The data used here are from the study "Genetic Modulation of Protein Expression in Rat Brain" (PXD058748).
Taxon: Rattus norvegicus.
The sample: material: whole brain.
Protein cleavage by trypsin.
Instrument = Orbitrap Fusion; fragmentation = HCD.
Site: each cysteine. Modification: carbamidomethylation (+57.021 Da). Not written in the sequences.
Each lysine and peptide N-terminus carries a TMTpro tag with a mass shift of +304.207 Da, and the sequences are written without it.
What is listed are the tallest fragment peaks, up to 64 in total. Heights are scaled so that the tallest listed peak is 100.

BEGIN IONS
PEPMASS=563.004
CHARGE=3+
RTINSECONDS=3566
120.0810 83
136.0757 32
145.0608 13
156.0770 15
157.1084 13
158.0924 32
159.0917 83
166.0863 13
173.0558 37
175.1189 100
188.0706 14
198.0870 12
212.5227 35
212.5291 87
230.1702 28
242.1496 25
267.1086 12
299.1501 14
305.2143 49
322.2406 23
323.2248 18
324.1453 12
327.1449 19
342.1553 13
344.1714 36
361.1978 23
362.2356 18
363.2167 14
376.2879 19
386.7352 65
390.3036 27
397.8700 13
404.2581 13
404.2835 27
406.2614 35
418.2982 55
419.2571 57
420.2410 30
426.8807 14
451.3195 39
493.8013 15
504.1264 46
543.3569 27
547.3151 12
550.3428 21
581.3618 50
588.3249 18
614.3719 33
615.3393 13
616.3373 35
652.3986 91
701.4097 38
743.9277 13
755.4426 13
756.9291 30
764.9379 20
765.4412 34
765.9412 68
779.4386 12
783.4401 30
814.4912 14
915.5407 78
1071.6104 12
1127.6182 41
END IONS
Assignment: VRPDTIIQVWR [99%]
Mods: only the fixed ones; Elemental formula: C71[13C]7H128N20[15N]2O19; Calculated monoisotopic mass: 1685.9902 Da; Intensity explained: 37%; Cleavages seen: 9 of 10; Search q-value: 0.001; Organism: Rattus norvegicus; Measured neutral mass: 1685.990 Da
Ion assignments:
y1 +R	175.1189
y2 +W	361.1978
y4 +QV	588.3249
y5 +I	701.4097
y6 +I	814.4912
y7 +T	915.5407
y9 +PD	1127.6182
b1 +V	404.2835
b4^2+ +RPD	386.7352
b6^2+ +TI	493.8013
b7^2+ +I	550.3428
b8^2+ +Q	614.3719
y1-18	157.1084
y1-17	158.0924
y2-17	344.1714
b2-17	543.3569
b4-17	755.4426
a1	376.2879
Imm-W	159.0917
whole tag	305.2143